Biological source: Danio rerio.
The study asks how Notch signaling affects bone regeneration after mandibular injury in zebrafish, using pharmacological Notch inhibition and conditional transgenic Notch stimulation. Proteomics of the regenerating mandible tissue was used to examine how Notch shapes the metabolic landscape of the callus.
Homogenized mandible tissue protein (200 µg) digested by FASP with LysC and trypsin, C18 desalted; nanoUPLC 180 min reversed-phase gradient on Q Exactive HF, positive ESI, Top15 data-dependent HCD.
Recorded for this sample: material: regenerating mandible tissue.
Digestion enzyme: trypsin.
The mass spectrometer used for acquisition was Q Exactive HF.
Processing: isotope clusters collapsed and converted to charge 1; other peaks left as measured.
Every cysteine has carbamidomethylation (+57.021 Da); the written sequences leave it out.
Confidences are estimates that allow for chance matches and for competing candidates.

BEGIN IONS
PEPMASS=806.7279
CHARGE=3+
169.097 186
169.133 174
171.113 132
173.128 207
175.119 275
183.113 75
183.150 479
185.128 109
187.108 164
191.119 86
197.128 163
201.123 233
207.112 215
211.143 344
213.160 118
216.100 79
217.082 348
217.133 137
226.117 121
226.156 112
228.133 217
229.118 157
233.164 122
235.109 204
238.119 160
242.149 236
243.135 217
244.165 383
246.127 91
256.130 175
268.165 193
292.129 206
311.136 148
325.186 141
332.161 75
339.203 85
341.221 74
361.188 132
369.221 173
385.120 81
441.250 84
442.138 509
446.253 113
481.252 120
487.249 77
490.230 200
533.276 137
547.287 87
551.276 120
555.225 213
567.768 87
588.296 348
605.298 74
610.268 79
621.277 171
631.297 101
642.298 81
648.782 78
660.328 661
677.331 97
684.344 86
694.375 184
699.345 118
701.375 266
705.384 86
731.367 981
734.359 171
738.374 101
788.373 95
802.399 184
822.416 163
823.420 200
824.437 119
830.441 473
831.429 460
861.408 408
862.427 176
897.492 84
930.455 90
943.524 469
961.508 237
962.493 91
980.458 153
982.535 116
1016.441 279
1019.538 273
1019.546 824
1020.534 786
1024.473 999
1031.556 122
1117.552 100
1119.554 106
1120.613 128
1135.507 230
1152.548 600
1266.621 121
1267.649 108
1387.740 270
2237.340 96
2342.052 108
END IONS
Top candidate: AYGAGLLSSFGELQYCLTNEPK 99%
Modified residues: only the fixed ones | Monoisotopic mass: 2417.1573 Da | Error: +1.9 ppm | Matched intensity: 24% | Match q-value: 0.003 | Precursor neutral mass: 2417.162 Da | Stretches of unproven order: A1-Y2, A4-L6, L7-L13, P21-K22
Annotation: y3²⁺ 187.108, a2 207.112, y2-H2O 226.156, b2 235.109, int(AGL) 242.149, y2 244.165, b3 292.129, y4 487.249, b6 533.276, y9-H2O²⁺ 567.768, y5 588.296, y6-NH3 684.344, y6 701.375, b9-H2O 802.399, y7 861.408, y8 1024.473, y9-NH3 1135.507, y9 1152.548, b13 1266.621